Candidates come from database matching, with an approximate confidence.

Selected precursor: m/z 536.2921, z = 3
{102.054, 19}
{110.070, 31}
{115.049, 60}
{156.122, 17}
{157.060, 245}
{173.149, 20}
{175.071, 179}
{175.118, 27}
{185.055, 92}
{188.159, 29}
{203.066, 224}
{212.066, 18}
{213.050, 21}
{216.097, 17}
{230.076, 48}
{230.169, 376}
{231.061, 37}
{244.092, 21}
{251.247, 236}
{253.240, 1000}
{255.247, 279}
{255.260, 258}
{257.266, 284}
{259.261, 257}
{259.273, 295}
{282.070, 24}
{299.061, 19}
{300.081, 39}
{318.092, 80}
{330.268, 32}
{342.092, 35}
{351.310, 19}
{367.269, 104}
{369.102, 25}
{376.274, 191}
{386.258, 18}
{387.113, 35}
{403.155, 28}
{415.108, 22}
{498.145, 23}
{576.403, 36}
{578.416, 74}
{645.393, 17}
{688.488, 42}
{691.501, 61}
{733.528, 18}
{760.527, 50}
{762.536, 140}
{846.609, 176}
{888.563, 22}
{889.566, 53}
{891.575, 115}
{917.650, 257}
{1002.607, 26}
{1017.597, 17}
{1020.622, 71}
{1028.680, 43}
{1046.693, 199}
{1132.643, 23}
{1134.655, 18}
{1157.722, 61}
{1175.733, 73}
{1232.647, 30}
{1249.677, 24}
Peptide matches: {"SDDNEEALK(+229.16)K(+229.16)": 0.99}
Chemical formula: C62[13C]8H117N15[15N]2O25; Calculated mass: 1605.8616 Da; Error: -4.4 ppm; Backbone bonds with an ion: 8 of 9; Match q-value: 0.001; Species: Mytilus galloprovincialis
Peak labels: 376.274 [y1], 733.528 [y2], 367.269 [y2++], 846.609 [y3], 917.650 [y4], 1046.693 [y5], 1175.733 [y6], 645.393 [y7++], 203.066 [b2], 318.092 [b3], 1028.680 [y5-H2O], 1157.722 [y6-H2O], 185.055 [b2-H2O], 300.081 [b3-H2O], 415.108 [b4-NH3], 175.071 [a2], 102.054 [E immonium], 230.169 [cleaved tag]

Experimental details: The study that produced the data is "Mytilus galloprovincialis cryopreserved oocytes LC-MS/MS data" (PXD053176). The sample analysed here came from Mytilus galloprovincialis. Sample conditions: material: oocytes; multiplexed conditions: seawater control, DMSO 1.5 M, ethylene glycol 1.5 M, each cryoprotectant with flash freezing or monitored slow freezing; fraction: 1. Digestion enzyme: trypsin. The instrument was LTQ Orbitrap Elite.